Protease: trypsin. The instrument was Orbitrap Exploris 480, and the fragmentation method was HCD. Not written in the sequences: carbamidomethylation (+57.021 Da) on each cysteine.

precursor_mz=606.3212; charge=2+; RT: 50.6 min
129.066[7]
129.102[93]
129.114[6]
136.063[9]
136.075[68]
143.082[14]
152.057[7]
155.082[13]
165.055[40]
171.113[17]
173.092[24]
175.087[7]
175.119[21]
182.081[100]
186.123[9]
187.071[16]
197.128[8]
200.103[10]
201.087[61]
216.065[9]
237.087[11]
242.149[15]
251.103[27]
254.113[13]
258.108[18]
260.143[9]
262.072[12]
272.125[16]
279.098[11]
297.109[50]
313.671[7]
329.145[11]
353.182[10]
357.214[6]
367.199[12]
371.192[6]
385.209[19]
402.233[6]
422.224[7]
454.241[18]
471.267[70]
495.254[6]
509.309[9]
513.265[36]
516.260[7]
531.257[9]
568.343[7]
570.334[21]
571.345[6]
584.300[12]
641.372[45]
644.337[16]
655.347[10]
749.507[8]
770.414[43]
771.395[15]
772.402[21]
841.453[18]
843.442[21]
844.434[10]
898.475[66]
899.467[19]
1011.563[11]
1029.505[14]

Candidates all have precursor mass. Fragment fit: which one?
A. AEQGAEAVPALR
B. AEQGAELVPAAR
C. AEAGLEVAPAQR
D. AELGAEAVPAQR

(D)

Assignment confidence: 99%
Peak labels: 175.119 is y1, 471.267 is y4, 570.334 is y5, 641.372 is y6, 770.414 is y7, 841.453 is y8, 898.475 is y9, 1011.563 is y10, 201.087 is b2, 371.192 is b4, 454.241 is y4-NH3, 353.182 is b4-H2O, 173.092 is a2, 242.149 is int(LGA), 254.113 is int(AEA-H2O), 258.108 is int(GAE), 272.125 is int(AEA), 329.145 is int(GAEA), 129.114 is R immonium